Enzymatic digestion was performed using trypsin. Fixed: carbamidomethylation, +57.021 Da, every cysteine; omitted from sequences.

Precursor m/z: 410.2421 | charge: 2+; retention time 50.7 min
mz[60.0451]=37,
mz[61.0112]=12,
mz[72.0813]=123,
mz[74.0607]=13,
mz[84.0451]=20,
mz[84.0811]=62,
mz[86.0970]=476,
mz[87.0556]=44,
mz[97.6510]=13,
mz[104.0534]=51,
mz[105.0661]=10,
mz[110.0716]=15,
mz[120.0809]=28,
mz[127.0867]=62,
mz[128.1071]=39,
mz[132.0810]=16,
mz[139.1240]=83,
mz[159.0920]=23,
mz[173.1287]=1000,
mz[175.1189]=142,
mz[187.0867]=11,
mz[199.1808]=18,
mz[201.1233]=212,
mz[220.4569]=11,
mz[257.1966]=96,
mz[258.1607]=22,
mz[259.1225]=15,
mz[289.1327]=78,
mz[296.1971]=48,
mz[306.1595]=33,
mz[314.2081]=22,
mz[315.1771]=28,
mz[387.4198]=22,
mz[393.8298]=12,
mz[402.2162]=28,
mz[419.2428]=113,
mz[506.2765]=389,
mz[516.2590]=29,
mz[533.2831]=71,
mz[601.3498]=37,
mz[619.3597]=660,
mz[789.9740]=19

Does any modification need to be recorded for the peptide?
The answer is no.

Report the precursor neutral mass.
In daltons, 818.470, from (m/z − 1.00728) × 2.

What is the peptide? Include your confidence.
SILSIMR [0.99]

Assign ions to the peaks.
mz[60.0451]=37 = a1,
mz[61.0112]=12 = unassigned,
mz[72.0813]=123 = unassigned,
mz[74.0607]=13 = unassigned,
mz[84.0451]=20 = unassigned,
mz[84.0811]=62 = unassigned,
mz[86.0970]=476 = Imm-L/I,
mz[87.0556]=44 = unassigned,
mz[97.6510]=13 = unassigned,
mz[104.0534]=51 = Imm-M,
mz[105.0661]=10 = unassigned,
mz[110.0716]=15 = unassigned,
mz[120.0809]=28 = unassigned,
mz[127.0867]=62 = unassigned,
mz[128.1071]=39 = unassigned,
mz[132.0810]=16 = unassigned,
mz[139.1240]=83 = unassigned,
mz[159.0920]=23 = unassigned,
mz[173.1287]=1000 = a2,
mz[175.1189]=142 = y1,
mz[187.0867]=11 = unassigned,
mz[199.1808]=18 = unassigned,
mz[201.1233]=212 = b2,
mz[220.4569]=11 = unassigned,
mz[257.1966]=96 = unassigned,
mz[258.1607]=22 = unassigned,
mz[259.1225]=15 = unassigned,
mz[289.1327]=78 = y2-NH3,
mz[296.1971]=48 = b3-H2O,
mz[306.1595]=33 = y2,
mz[314.2081]=22 = b3,
mz[315.1771]=28 = unassigned,
mz[387.4198]=22 = unassigned,
mz[393.8298]=12 = unassigned,
mz[402.2162]=28 = y3-NH3,
mz[419.2428]=113 = y3,
mz[506.2765]=389 = y4,
mz[516.2590]=29 = unassigned,
mz[533.2831]=71 = unassigned,
mz[601.3498]=37 = y5-H2O,
mz[619.3597]=660 = y5,
mz[789.9740]=19 = unassigned

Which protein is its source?
Adenosine deaminase (A0A3Q0KEH2), residues 137 to 143.

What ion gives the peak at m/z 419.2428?
m/z 419.2428 is identified as y3, representing the last 3 residues (IMR), charge 1+.

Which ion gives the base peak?
Peak at m/z 173.1287, assigned a2: the first 2 residues (SI), charge 1+, minus CO.